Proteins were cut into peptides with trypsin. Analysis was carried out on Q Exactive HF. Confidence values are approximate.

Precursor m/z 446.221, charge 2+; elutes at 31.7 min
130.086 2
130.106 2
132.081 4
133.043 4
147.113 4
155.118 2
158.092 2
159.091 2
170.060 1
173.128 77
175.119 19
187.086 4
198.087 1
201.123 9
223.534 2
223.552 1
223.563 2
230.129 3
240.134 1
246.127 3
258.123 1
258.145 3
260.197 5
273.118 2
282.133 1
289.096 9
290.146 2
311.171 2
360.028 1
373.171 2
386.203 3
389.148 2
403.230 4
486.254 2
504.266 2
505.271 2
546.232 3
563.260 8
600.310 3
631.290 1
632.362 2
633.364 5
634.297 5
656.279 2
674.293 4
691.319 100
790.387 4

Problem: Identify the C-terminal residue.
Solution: R, that is, arginine.

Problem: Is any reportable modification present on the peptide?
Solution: Yes, carbamidomethylation on C5.

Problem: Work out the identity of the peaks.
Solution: 175.119 = y1 +R; 290.146 = y2 +D; 403.230 = y3 +L; 563.260 = y4 +C(+57.02); 282.133 = y4^2; 634.297 = y5 +A; 691.319 = y6 +G; 790.387 = y7 +V; 201.123 = b2 +TV; 258.145 = b3 +G; 158.092 = y1-NH3; 273.118 = y2-NH3; 386.203 = y3-NH3; 546.232 = y4-NH3; 674.293 = y6-NH3; 240.134 = b3-H2O; 311.171 = b4-H2O; 173.128 = a2; 289.096 = int GAC(+57.02); 389.148 = int C(+57.02)LD; 133.043 = imm(C(cam))

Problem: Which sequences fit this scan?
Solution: TVGAC(+57.02)LDR (almost certain)

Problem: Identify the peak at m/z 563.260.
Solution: You are looking at y4 at m/z 563.260, which corresponds to the last 4 residues (CLDR), charge 1+.

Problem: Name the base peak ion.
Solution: m/z 691.319 = y6; the last 6 residues (GACLDR), charge 1+.

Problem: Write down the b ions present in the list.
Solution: b2 and b3.